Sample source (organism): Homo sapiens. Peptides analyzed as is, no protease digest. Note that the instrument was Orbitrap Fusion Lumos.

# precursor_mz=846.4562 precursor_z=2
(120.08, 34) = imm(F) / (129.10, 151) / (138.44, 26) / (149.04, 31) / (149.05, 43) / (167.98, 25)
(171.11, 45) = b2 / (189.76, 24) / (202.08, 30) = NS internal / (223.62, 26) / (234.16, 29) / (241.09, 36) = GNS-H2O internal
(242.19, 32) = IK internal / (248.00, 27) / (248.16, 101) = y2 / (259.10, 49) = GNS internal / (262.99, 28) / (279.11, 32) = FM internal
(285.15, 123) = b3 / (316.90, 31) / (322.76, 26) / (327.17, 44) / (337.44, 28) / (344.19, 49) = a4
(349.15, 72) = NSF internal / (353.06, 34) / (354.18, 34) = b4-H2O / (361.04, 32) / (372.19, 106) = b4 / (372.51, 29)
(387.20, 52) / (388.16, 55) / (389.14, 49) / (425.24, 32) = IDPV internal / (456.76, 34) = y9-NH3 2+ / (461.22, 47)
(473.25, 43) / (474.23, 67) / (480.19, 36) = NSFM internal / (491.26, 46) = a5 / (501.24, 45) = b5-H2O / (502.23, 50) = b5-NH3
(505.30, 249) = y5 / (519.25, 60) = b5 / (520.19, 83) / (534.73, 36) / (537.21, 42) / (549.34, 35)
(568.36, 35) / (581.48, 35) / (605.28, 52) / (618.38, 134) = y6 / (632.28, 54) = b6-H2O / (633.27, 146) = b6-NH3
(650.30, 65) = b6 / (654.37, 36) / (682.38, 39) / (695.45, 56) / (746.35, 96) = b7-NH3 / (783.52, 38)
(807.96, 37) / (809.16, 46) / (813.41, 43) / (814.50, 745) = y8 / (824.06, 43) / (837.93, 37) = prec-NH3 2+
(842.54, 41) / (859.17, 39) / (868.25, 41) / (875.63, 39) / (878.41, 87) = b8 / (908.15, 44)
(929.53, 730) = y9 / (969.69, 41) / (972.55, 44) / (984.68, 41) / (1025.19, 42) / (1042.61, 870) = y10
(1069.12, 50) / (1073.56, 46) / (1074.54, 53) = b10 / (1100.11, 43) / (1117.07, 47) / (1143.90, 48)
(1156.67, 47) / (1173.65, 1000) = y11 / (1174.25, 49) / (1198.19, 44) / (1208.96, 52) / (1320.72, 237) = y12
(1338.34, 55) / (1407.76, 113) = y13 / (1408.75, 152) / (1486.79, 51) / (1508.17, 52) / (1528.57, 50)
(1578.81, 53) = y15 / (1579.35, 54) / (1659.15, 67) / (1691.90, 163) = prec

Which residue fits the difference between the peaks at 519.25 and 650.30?
With a residue mass of 131.04, methionine (M) matches the gap of 131.05.

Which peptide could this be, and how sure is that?
IGNSFMIDPVLGSIKT
Assignment confidence: 99%

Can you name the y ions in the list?
y2, y5, y6, y8, y9, y10, y11, y12, y13 and y15.

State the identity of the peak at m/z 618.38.
The ion observed at m/z 618.38 is y6. It represents the last 6 residues (LGSIKT), charge 1+.

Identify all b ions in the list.
b2, b3, b4, b5, b6, b8 and b10.